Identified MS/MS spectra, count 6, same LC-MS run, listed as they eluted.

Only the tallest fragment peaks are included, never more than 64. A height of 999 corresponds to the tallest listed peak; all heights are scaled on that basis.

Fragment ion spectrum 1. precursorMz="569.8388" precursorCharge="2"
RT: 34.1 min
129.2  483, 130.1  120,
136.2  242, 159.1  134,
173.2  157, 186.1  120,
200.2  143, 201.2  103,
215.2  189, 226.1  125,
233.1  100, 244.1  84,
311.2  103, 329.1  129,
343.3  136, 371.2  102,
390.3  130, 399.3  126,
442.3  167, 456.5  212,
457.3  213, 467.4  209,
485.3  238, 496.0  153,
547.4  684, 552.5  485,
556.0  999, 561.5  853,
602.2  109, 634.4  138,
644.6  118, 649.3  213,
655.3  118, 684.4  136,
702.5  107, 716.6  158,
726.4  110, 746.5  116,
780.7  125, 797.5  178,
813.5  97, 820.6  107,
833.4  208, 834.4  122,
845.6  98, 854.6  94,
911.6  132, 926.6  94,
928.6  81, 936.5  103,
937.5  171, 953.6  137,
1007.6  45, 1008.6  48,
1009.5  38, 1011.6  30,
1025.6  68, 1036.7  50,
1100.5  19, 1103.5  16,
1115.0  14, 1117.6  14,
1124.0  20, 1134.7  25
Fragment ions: y1-H2O 129.2 | y4 456.5 | y8 797.5 | y9 953.6 | y3 343.3 | b4 399.3 | y2-H2O 226.1 | b2 186.1 | y9-NH3 936.5 | a4 or y7++ 371.2 | y2 244.1 | y10-NH3 1007.6
Possible sequences:
1. NARGQVGLVPK [0.98]
Monoisotopic mass: 1137.6618 Da
Species: Homo sapiens
Order not shown by the fragments: N1-A2, Q5-G7, P10-K11

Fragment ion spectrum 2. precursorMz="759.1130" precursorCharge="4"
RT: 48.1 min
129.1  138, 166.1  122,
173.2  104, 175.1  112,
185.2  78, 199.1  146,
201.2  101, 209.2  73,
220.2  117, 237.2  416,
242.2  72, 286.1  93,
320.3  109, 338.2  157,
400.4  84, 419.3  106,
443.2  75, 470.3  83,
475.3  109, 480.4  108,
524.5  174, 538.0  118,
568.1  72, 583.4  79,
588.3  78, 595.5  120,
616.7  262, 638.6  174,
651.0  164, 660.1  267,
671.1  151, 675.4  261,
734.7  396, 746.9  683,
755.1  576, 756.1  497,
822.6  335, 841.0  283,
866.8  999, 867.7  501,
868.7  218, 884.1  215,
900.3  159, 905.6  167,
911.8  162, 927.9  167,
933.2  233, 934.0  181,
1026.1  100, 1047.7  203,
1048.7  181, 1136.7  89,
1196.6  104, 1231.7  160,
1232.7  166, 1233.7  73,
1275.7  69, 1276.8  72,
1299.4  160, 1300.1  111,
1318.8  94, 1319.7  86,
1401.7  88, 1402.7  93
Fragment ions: y24+++ 866.8 | b2 237.2 | y20+++ 734.7 | y8 822.6 | y7 675.4 | b12++ 638.6 | y24++ 1299.4 | b3 338.2 | y11++ 595.5 | y1 175.1 | y5 475.3 | b3-H2O 320.3 | y9++ 480.4 | b4-H2O 419.3 | y13 isotope 1402.7 | y21++ 1136.7 | y13 1401.7 | y4-H2O 400.4 | y6 588.3 | a2 209.2 | b12 1275.7
Possible sequences:
1. VHTVPLDARDGNEVEPDDDHFSIGVGSR [0.99]
Monoisotopic mass: 3032.4224 Da
Species: Homo sapiens
Order not shown by the fragments: V1-H2, P5-D7, R9-N12, E13-E15, P16-D17, G24-S27

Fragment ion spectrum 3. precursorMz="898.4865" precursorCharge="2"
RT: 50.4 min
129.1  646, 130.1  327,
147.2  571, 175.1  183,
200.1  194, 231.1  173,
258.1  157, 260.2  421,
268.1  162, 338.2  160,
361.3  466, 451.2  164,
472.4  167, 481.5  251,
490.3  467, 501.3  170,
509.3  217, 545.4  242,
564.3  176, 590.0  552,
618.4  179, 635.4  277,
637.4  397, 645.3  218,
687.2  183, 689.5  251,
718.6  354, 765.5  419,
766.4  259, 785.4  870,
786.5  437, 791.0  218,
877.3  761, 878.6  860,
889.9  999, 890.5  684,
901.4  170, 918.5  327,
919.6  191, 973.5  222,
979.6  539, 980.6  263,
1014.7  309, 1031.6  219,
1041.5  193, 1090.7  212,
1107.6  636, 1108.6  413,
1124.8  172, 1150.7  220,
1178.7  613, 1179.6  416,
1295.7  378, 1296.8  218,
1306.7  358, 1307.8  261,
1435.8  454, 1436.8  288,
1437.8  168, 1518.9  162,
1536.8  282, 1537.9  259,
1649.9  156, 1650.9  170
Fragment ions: precursor-H2O++ 889.9 | b7 878.6 | y1-H2O 129.1 | b9 1107.6 | b10 1178.7 | y1 147.2 | b10++ 590.0 | b8 979.6 | y4 490.3 | y3 361.3 | b12 1435.8 | y2 260.2 | b6 765.5 | b10 isotope 1179.6 | b9 isotope 1108.6 | b5 637.4 | b11 1306.7 | b12++ 718.6 | y8 918.5 | b12 isotope 1436.8 | b13 1536.8 | y11-H2O++ 635.4 | b8 isotope 980.6 | b11 isotope 1307.8 | b13 isotope 1537.9 | b6 isotope 766.4 | y6 689.5 | a4 or b8-H2O++ 481.5 | a10 1150.7 | y9 1031.6 | b4 509.3 | b9-NH3 1090.7 | y8 isotope 919.6 | y5 618.4 | b14 isotope 1650.9 | y4-H2O 472.4 | b13-H2O 1518.9 | b2 268.1 | b14 1649.9
Possible sequences:
1. (pyro)-QRLQQQLTQAQETLK [0.99]
Monoisotopic mass: 1794.9588 Da
Species: Homo sapiens
Order not shown by the fragments: Q1-R2, L3-Q4

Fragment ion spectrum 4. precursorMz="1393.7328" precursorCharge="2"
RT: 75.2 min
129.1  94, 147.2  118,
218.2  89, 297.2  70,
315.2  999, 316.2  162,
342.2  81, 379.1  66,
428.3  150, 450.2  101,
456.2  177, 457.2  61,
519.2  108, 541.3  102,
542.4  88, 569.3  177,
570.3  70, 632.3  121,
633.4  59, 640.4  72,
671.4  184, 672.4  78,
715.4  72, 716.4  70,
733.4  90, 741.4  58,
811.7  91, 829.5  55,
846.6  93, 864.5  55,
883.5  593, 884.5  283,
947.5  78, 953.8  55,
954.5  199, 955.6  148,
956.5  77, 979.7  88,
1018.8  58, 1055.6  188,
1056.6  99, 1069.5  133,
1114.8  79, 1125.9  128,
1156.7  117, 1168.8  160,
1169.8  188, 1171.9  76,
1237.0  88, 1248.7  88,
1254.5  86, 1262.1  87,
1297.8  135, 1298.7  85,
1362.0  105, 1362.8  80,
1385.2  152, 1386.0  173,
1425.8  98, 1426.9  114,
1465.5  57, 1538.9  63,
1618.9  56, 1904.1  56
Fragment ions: y3 315.2 | y8 883.5 | y8 isotope 884.5 | y9 954.5 | y10 1055.6 | y6 671.4 | y11 1168.8 | y4 428.3 | y9 isotope 955.6 | y12 1297.8 | y20++ 1125.9 | b6-H2O 632.3 | y1 147.2 | b5-H2O 519.2 | b4 450.2 | y10 isotope 1056.6 | y13 1425.8 | y1-H2O 129.1 | b8-H2O 846.6 | b7-H2O 733.4 | y2 218.2 | b11 1248.7 | y5 542.4 | b22++ 1237.0 | y23++ 1262.1 | y12 isotope 1298.7 | y6 isotope 672.4 | y12-H2O++ 640.4 | y3-H2O 297.2 | b3 379.1 | y14 1538.9 | y18++ 1018.8 | b17 1904.1 | b14 1618.9 | b8 864.5
Possible sequences:
1. TYNASITLQQQLKELTAPDENIPAK [0.99]
Monoisotopic mass: 2785.4498 Da
Species: Homo sapiens
Order not shown by the fragments: T1-Y2, I6-T7, P18-D19

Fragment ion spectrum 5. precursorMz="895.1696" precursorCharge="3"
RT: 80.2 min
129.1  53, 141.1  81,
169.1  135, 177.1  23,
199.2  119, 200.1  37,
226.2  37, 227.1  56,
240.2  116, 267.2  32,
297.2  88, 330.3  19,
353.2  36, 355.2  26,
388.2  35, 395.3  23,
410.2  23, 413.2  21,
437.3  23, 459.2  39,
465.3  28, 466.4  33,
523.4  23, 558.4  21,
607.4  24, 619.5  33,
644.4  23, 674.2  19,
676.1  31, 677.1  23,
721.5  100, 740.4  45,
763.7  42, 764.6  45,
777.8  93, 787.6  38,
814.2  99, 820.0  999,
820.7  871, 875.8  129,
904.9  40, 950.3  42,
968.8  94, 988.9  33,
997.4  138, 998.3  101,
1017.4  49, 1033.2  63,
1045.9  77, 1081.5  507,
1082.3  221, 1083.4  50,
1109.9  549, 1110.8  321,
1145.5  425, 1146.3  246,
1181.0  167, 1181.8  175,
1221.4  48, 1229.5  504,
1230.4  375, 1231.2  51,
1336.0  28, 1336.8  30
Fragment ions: y24+++ 820.0 | y21++ 1109.9 | y20++ 1081.5 | y24++ 1229.5 | y22++ 1145.5 | y23++ 1181.0 | y18++ 997.4 | y15++ 875.8 | a2 199.2 | y6 721.5 | y24-H2O+++ or y24-NH3+++ 814.2 | y17++ 968.8 | b2 227.1 | y1-H2O 129.1 | y4 459.2 | b5 466.4 | b14++ 676.1 | b6 523.4 | b4 395.3 | y5 558.4
Possible sequences:
1. LLPAAGPAGGEPYRLLTGVEYVVGRK [0.90]
Monoisotopic mass: 2682.4857 Da
Species: Homo sapiens
Order not shown by the fragments: P7-A8, G10-E11, P12-R14, L15-E20, V23-K26

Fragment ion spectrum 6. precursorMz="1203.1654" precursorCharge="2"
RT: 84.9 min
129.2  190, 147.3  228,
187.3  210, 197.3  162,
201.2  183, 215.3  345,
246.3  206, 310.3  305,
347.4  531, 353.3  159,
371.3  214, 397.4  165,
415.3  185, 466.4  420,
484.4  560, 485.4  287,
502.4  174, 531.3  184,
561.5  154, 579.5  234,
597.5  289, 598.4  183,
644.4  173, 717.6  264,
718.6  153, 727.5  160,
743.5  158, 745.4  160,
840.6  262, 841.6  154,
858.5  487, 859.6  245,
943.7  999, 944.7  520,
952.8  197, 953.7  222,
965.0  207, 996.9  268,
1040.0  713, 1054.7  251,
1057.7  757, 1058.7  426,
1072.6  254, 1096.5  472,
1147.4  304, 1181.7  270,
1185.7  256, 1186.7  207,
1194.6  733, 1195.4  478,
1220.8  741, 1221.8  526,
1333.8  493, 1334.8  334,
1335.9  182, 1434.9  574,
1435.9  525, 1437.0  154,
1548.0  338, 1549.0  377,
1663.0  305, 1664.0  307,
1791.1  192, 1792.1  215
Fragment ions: y8 943.7 | y9 1057.7 | y10 1220.8 | precursor-H2O++ 1194.6 | y18++ 1040.0 | y12 1434.9 | b5-H2O 484.4 | y3 347.4 | y10 isotope 1221.8 | y12 isotope 1435.9 | y8 isotope 944.7 | y11 1333.8 | b8 858.5 | y19++ 1096.5 | y9 isotope 1058.7 | y13 isotope 1549.0 | b2 215.3 | y13 1548.0 | y11 isotope 1334.8 | y14 isotope 1664.0 | y14 1663.0 | b3-H2O 310.3 | b6-H2O 597.5 | y6 717.6 | b8-H2O 840.6 | b11 1185.7 | b10 1072.6 | b10-H2O 1054.7 | b8 isotope 859.6 | y1 147.3 | b9-H2O 953.7 | y15 isotope 1792.1 | a2 187.3 | b11 isotope 1186.7 | y2 246.3 | y16++ 952.8 | y15 1791.1 | y1-H2O 129.2 | b4 415.3 | b5 502.4 | b4-H2O 397.4 | b2-H2O 197.3 | b7 743.5 | b8-H2O isotope 841.6 | y5 561.5 | y6 isotope 718.6
Possible sequences:
1. ITISSLQDLTLYNPERTITVK [0.99]
Monoisotopic mass: 2404.3213 Da
Species: Homo sapiens
Order not shown by the fragments: I1-T2, P14-E15, T17-I18

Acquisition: Organism of origin: Homo sapiens. The study asks which proteins associate with the CTP synthetase CTPS1. GFP-tagged CTPS1 or GFP alone was stably expressed in CTPS1-knockout HEK293T cells and pulled down with anti-GFP beads for interactor identification by LC-MS/MS, with four independent samples per bait. GFP-Trap agarose pull-down from NP-40 lysates, on-bead trypsin/LysC digestion, C18 StageTip desalting; nanoLC C18 (50 cm) 100 min gradient, Orbitrap Fusion, HCD with ion trap MS2, Sequest HT search. Cleaved with trypsin. The mass spectrometer used was Orbitrap Fusion, with HCD as the fragmentation method. Expect fragment mass errors of up to 0.5 m/z.